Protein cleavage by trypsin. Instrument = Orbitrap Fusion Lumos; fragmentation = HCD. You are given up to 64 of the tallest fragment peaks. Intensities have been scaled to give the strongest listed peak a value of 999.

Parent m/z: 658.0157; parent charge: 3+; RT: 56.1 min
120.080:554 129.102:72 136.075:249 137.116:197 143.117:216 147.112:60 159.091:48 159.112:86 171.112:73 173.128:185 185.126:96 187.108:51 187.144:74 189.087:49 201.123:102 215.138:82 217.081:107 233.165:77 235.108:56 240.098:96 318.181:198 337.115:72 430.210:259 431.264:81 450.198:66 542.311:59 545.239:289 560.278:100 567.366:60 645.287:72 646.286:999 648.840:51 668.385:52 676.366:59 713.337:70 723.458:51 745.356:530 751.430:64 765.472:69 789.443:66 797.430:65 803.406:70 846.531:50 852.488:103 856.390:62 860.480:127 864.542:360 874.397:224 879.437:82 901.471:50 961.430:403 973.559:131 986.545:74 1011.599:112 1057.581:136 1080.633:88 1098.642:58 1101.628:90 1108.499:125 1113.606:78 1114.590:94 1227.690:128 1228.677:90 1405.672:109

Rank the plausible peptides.
GLFIK(+8.01)PTVFSEVTDNMR(+10.01)
Probability correct: 99%

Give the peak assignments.
120.080: Imm-F, 143.117: a2+, 171.112: b2+, 173.128: int. TV-CO, 185.126: y1+, 189.087: int. SE-CO, 201.123: int. TV, 217.081: int. SE, 235.108: int. FS, 318.181: b3+, 430.210: y3+, 431.264: b4+, 545.239: y4+, 567.366: b5+, 646.286: y5+, 745.356: y6+, 765.472: b7+, 846.531: b8-H2O+, 856.390: y7-H2O+, 864.542: b8+, 874.397: y7+, 901.471: y15++, 961.430: y8+, 1011.599: b9+, 1080.633: b10-H2O+, 1098.642: b10+, 1108.499: y9+, 1227.690: b11+, 1405.672: y12+

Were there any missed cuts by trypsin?
No missed cleavages.

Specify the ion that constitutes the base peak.
m/z 646.286 is identified as y5+, representing the last 5 residues (TDNMR), charge 1+.

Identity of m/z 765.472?
The ion observed at m/z 765.472 is b7+. It represents the first 7 residues (GLFIKPT), charge 1+.